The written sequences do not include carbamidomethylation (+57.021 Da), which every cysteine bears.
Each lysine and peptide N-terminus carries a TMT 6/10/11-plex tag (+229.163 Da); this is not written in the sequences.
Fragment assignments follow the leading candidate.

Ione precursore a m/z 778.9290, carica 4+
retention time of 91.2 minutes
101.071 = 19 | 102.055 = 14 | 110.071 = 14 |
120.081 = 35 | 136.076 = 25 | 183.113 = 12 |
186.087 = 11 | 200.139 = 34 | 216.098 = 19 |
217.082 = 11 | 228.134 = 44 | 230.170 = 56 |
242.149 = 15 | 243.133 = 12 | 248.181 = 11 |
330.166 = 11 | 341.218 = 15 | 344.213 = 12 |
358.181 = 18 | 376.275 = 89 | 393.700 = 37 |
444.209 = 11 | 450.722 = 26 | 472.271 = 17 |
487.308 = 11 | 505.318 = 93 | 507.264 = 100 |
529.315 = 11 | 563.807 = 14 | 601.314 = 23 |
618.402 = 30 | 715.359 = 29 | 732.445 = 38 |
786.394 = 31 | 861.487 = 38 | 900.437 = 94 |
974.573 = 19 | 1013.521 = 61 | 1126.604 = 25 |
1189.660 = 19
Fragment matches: 376.28 (y1), 505.32 (y2), 618.40 (y3), 732.45 (y4), 861.49 (y5), 974.57 (y6), 1189.66 (y8), 344.21 (b1), 472.27 (b2), 601.31 (b3), 715.36 (b4), 786.39 (b5), 900.44 (b6), 1013.52 (b7), 1126.60 (b8), 487.31 (y2-H2O), 186.09 (internal NA), 200.14 (internal NL-CO), 216.10 (internal QS), 217.08 (internal TD), 228.13 (internal NL), 242.15 (internal LQ), 243.13 (internal LE), 330.17 (internal ITD), 341.22 (internal NLI), 444.21 (internal NITD), 101.07 (immonium Q), 102.06 (immonium E), 230.17 (tag ion)
Matches:
1. NQENANLILNITDLQSQLENLEK (confidence 99%)
Mods: only the fixed ones | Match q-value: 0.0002 | Order not shown by the fragments: L9-Q15, S16-Q17

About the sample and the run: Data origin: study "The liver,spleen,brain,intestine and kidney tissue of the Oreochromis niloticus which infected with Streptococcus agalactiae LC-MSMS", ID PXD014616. Biological source: Oreochromis niloticus niloticus. Tissue lysis in urea/SDS, reduction, alkylation, trypsin digestion, TMT labelling, pooling, high-pH reversed-phase fractionation, then nanoLC C18 with Q Exactive MS/MS (m/z 350-1300). Sample conditions: fraction: 10. Protease: trypsin. Mass spectrometer Q Exactive, fragmentation HCD.